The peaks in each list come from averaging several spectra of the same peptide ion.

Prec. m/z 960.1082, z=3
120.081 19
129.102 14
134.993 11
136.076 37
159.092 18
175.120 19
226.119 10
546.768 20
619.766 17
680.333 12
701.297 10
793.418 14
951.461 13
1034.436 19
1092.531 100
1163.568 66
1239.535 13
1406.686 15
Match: M(ox)RNDIDSWFGYAGSVAPSDIYNLDR [probable, 90%]
Mods: oxidation on M1 | Calculated mass: 2877.3028 Da | Share of listed intensity explained: 86% | Bond coverage: 9 of 24
Annotation: F immonium at 120.081, Y immonium at 136.076, W immonium at 159.092, y1 at 175.120, y9++ at 546.768, b10++ at 619.766, y5 at 680.333, b11++ at 701.297, y6 at 793.418, b8 at 1034.436, y9 at 1092.531, y10 at 1163.568, y13 at 1406.686

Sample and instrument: Sample organism: Escherichia coli. The fragments were produced by HCD.